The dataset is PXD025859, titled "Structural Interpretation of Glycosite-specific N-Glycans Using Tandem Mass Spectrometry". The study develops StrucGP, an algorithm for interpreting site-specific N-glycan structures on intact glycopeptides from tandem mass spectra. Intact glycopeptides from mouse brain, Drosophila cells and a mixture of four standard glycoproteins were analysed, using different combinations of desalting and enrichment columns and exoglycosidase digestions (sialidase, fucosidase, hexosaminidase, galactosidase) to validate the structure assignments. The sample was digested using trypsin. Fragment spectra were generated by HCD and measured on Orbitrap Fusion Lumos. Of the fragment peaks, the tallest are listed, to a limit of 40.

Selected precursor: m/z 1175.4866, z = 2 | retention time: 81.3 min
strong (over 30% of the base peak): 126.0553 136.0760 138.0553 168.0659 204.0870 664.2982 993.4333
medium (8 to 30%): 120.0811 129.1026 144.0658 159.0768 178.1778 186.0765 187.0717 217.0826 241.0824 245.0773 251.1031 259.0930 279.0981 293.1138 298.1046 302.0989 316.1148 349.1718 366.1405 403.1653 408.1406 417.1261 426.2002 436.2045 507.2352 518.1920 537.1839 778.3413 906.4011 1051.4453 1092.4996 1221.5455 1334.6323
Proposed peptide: DEGDYFC[+57.0215]ELQ[+0.9840]VSGANPMSSN[+0.9840]K
Probability: 99%
Modified residues: carbamidomethylation on C7, deamidation on Q10 and deamidation on N20; Formula: C97H144N24O40S2; Theoretical neutral mass: 2348.9413 Da; Precursor error: +7.4 ppm; Taxon: Mus musculus; Precursor neutral mass: 2348.959 Da
Identified fragments:
349.1718: y3
436.2045: y4
664.2982: y6
778.3413: y7
906.4011: y9
993.4333: y10
1092.4996: y11
1221.5455: y12
1334.6323: y13
245.0773: b2
302.0989: b3
417.1261: b4
129.1026: y1-H2O
217.0826: a2
403.1653: int. C[+57.0215]EL
518.1920: int. PMSSN[+0.9840]
120.0811: imm(F)
136.0760: imm(Y)